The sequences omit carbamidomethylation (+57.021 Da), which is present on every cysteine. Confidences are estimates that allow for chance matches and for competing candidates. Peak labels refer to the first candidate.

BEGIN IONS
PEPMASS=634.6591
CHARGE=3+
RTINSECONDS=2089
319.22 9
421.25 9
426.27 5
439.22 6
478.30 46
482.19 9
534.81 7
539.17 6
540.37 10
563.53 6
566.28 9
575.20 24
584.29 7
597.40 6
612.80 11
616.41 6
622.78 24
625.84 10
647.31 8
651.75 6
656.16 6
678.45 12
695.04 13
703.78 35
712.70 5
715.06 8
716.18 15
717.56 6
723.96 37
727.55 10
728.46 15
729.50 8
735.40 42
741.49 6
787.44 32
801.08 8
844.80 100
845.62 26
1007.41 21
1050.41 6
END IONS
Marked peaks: 421.25: y3 +VM[Oxidation]R, 478.30: y4 +G, 678.45: y6 +SL, 735.40: y7 +G, 723.96: y14^2+, 534.81: b10^2+, 584.29: b11^2+ +V, 612.80: b12^2+ +G, 741.49: b15^2+ +SLG, 715.06: y14-H2O^2+, 439.22: b4-NH3, 482.19: b9-H2O^2+, 647.31: b13-H2O^2+, 703.78: b14-H2O^2+, 575.20: y11^2+ or b11-H2O^2+
Hits:
  QVEVPAEIDSVGSLGVM[Oxidation]R 90%
Molecular formula: C80H136N22O29S | Mass error: -0.5 ppm | Explained intensity: 42% | Cleavages seen: 6 of 17 | Observed mass: 1900.955 Da | Order not fixed by the main ion series: Q1-V4, P5-S10, S13-L14, V16-R18

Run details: Species listed for the study: Acetobacterium wieringae and Anaerotignum neopropionicum DSM 3847. Proteolytic enzyme: trypsin. Setup: LTQ Orbitrap, CID. The fragment scans are low resolution (about ±0.5 m/z).